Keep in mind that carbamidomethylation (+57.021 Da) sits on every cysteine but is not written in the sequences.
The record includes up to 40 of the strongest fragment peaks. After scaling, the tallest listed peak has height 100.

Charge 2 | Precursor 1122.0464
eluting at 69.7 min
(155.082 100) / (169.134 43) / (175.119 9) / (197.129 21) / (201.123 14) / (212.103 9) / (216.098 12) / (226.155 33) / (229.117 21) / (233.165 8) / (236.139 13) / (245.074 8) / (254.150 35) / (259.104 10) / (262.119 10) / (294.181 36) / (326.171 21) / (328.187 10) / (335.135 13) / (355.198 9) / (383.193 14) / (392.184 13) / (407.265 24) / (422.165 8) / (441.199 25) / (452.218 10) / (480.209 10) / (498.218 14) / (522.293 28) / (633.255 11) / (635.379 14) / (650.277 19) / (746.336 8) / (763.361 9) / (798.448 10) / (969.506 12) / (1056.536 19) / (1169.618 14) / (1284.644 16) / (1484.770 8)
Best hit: GPVEDFNTVDLSGNYLDLFK
Probability: 99%
Other candidates: none
PTMs: none
Formula: C102H151N23O34
Precursor error: -0.5 ppm
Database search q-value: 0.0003
Precursor neutral mass: 2242.078 Da
Labelled peaks: 155.082 b2; 169.134 PV-CO internal; 197.129 PV internal; 201.123 TV internal; 216.098 NT internal; 226.155 a3; 229.117 VE internal; 236.139 b3-H2O; 254.150 b3; 259.104 SGN internal; 262.119 FN internal; 294.181 y2; 326.171 PVE internal; 328.187 VDL internal; 335.135 GNY internal; 355.198 a4; 383.193 b4; 392.184 YLD internal; 407.265 y3; 422.165 SGNY internal; 441.199 PVED internal; 480.209 b5-H2O; 498.218 b5; 522.293 y4; 635.379 y5; 798.448 y6; 969.506 y8; 1056.536 y9; 1169.618 y10; 1284.644 y11; 1484.770 y13

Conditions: The digestion used trypsin. Fragmentation mode: HCD.